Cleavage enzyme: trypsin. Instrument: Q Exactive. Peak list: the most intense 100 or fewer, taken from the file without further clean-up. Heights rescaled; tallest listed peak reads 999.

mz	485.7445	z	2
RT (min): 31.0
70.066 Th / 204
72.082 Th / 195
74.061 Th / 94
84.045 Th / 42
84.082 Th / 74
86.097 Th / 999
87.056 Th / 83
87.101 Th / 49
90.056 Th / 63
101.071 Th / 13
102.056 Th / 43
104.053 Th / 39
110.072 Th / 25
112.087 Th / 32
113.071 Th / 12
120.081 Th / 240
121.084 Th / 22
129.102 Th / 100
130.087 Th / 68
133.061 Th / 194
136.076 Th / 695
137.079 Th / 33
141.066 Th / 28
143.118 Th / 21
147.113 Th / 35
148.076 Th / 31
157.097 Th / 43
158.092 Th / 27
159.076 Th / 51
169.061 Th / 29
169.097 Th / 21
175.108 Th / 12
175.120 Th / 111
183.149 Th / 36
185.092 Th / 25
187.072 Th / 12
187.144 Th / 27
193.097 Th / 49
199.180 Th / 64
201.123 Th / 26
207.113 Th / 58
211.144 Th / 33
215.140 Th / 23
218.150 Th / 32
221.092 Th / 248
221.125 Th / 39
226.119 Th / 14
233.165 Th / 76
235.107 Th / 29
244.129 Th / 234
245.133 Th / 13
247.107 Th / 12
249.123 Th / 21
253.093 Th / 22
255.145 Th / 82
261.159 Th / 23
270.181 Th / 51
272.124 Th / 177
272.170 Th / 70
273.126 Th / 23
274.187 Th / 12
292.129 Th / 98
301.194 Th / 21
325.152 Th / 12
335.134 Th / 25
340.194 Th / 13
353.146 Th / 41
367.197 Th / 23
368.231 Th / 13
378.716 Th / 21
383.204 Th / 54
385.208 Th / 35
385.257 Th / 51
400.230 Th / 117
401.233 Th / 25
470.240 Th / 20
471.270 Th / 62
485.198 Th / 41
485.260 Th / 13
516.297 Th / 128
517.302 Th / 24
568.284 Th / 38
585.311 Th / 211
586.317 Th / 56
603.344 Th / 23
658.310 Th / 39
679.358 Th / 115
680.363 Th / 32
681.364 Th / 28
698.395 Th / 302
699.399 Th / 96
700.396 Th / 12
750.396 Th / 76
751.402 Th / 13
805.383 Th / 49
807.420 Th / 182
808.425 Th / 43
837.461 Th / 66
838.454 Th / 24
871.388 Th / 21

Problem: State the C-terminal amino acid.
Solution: Arginine, symbol R.

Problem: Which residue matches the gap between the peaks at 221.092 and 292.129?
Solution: The peaks are 71.037 apart, matching alanine (A) with residue mass 71.037.

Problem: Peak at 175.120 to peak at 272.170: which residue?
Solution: For a gap of 97.050, the match is proline (P), with residue mass 97.053.

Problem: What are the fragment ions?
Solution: 175.120: y1 | 272.170: y2 | 385.257: y3 | 516.297: y4 | 679.358: y5 | 750.396: y6 | 807.420: y7 | 221.092: b2 | 292.129: b3 | 158.092: y1-NH3 | 255.145: y2-NH3 | 368.231: y3-NH3 | 193.097: a2 | 183.149: internal LP-CO | 207.113: internal AY-CO | 211.144: internal LP | 235.107: internal AY | 245.133: internal ML | 70.066: Imm-P | 86.097: Imm-L/I | 104.053: Imm-M | 112.087: Imm-R-NH3 | 136.076: Imm-Y | 87.101: Imm-L/I 13C | 137.079: Imm-Y 13C | 517.302: y4 13C | 680.363: y5 13C | 681.364: y5 13C2 | 751.402: y6 13C | 808.425: y7 13C

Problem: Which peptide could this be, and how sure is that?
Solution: YGAYMLPR 99%